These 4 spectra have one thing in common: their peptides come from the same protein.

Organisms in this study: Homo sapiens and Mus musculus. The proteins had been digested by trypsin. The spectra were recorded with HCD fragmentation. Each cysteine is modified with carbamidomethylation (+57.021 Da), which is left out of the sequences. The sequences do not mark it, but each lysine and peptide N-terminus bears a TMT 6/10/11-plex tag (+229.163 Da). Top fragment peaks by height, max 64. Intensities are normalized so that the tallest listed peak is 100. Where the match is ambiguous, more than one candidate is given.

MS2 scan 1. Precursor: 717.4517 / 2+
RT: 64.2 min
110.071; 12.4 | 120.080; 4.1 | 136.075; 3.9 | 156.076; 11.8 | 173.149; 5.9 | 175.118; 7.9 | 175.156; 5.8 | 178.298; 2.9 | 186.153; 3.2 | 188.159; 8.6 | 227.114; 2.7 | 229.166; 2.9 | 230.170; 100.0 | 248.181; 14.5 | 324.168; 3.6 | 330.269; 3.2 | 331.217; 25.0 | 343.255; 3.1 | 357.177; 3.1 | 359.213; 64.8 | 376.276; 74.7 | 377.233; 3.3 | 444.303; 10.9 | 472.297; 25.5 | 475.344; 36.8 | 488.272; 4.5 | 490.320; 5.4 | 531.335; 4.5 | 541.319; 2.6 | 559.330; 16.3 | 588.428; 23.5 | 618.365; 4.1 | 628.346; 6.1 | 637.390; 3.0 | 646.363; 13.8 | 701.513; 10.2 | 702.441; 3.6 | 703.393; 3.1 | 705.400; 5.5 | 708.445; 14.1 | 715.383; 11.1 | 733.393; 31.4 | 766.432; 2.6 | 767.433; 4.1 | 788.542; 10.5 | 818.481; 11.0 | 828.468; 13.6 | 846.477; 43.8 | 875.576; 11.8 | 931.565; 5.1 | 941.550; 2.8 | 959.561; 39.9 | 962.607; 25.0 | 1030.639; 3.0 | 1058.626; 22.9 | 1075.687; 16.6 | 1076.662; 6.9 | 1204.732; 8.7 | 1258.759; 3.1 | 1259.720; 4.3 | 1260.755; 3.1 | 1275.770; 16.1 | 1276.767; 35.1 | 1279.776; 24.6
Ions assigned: 230.170 cleaved tag; 331.217 a1; 359.213 b1; 376.276 y1; 444.303 a2; 472.297 b2; 475.344 y2; 531.335 a3; 541.319 b3-18; 559.330 b3; 588.428 y3; 618.365 a4; 628.346 b4-18; 646.363 b4; 701.513 y4; 705.400 a5; 708.445 parent-18^2; 715.383 b5-18; 733.393 b5; 788.542 y5; 818.481 a6; 828.468 b6-18; 846.477 b6; 875.576 y6; 931.565 a7; 941.550 b7-18; 959.561 b7; 962.607 y7; 1030.639 a8; 1058.626 b8; 1075.687 y8
Candidates, best first:
#1 EISSSLLVK (confident)

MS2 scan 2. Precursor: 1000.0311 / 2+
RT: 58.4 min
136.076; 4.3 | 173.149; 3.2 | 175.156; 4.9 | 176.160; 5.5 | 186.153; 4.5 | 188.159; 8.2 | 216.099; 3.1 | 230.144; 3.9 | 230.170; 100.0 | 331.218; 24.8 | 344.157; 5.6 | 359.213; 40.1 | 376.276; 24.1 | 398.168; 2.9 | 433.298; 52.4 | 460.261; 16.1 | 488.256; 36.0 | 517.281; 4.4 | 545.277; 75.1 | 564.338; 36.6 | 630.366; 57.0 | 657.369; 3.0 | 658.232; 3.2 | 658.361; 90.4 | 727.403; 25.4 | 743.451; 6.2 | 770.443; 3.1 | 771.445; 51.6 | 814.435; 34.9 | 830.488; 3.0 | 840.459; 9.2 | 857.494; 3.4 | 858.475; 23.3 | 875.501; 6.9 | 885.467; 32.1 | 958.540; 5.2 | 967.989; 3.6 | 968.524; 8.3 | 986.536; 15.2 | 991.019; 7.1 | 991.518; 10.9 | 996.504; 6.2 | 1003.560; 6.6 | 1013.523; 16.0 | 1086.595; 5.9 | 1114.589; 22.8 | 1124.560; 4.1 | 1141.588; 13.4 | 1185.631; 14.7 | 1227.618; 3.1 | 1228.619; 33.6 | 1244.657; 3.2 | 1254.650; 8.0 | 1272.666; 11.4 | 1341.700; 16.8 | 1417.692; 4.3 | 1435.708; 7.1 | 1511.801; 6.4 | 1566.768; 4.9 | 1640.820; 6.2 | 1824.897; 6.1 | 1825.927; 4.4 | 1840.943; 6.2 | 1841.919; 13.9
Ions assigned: 136.076 immonium Y; 216.099 int. SQ; 230.170 cleaved tag; 331.218 a1; 344.157 int. SQQ; 359.213 b1; 376.276 y1; 433.298 y2; 460.261 a2; 488.256 b2; 517.281 a3; 545.277 b3; 564.338 y3; 630.366 a4; 658.361 b4; 727.403 y4; 743.451 a5; 771.445 b5; 814.435 y5; 840.459 b6-18; 858.475 b6; 885.467 y6; 958.540 a7; 968.524 b7-18; 986.536 b7; 991.019 parent-18^2; 991.518 parent-17^2; 996.504 y7-17; 1013.523 y7; 1086.595 a8; 1114.589 b8; 1124.560 y8-17; 1141.588 y8; 1185.631 b9; 1228.619 y9; 1254.650 b10-18; 1272.666 b10; 1341.700 y10; 1511.801 y12; 1566.768 b12
Candidates, best first:
#1 EEGIISQQASYMGK (confident)

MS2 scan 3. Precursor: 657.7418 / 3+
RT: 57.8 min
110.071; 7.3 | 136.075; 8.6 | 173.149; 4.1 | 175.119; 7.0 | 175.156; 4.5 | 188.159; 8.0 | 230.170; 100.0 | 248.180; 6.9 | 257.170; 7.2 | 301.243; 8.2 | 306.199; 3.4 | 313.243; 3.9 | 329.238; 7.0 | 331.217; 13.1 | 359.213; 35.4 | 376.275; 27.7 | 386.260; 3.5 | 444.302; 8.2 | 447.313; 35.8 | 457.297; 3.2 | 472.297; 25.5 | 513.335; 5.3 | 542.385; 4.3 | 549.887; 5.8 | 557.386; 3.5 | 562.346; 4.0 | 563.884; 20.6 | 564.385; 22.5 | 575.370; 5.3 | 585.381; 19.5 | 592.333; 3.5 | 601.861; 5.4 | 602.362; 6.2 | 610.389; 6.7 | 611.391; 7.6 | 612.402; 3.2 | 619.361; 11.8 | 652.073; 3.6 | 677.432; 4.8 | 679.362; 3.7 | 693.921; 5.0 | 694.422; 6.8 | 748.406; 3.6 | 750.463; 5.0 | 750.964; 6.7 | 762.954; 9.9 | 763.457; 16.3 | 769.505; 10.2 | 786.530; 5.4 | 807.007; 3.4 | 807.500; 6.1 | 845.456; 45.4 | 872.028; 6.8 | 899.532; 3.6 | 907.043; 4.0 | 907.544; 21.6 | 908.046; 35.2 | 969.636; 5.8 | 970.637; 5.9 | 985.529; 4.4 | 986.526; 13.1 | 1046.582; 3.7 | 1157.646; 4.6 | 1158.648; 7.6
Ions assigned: 230.170 cleaved tag; 331.217 a1; 359.213 b1; 376.275 y1; 444.302 a2; 447.313 y2; 472.297 b2; 542.385 int. ALK; 557.386 a3; 563.884 b6^2; 564.385 b6^2+i; 585.381 b3; 601.861 y7^2; 602.362 y7^2+i; 619.361 y4; 693.921 y9^2; 694.422 y9^2+i; 748.406 y5; 750.463 y10^2; 750.964 y10^2+i; 762.954 b10^2; 763.457 b10^2+i; 769.505 b5; 807.007 y11^2; 845.456 y6
Candidates, best first:
#1 EIIALKPEGDAK (confident)

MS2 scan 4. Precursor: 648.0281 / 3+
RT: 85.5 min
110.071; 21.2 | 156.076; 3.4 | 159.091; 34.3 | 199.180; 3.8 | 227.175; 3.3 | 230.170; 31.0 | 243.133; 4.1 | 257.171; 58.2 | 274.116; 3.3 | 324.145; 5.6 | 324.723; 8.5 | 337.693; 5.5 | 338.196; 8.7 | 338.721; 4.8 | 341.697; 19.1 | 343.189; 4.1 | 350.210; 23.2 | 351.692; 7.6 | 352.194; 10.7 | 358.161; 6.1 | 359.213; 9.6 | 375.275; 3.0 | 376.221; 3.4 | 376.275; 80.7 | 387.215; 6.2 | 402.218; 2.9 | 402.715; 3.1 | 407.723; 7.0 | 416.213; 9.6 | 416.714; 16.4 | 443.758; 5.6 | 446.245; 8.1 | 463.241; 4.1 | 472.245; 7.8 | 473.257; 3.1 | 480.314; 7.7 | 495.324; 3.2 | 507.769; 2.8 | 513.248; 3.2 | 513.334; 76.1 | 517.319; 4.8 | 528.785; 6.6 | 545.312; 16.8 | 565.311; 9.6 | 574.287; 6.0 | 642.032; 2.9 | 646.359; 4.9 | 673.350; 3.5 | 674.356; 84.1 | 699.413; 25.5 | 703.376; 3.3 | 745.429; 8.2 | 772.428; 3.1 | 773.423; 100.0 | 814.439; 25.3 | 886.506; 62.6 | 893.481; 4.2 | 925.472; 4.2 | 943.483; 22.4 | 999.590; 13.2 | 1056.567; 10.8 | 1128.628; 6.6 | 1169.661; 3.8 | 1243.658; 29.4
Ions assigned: 110.071 immonium H; 159.091 immonium W; 199.180 int. LL-28; 227.175 int. LL; 230.170 cleaved tag; 243.133 int. LE; 257.171 y2^2; 324.145 int. WH; 341.697 y3-17^2; 350.210 y3^2; 358.161 int. LED; 359.213 b1; 376.275 y1; 407.723 y4^2; 446.245 b2; 463.241 y5-18^2; 472.245 y5^2; 495.324 y2-18; 513.334 y2; 517.319 a3; 528.785 y6^2; 545.312 b3; 646.359 a4; 674.356 b4; 699.413 y3; 745.429 a5; 773.423 b5; 814.439 y4; 886.506 b6; 925.472 y5-18; 943.483 y5; 999.590 b7; 1056.567 y6; 1128.628 b8; 1169.661 y7; 1243.658 b9
Candidates, best first:
#1 ESVEVLLEDWHK (confident)

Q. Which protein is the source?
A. Nesprin-2 (Syne2, Q6ZWQ0, Mus musculus).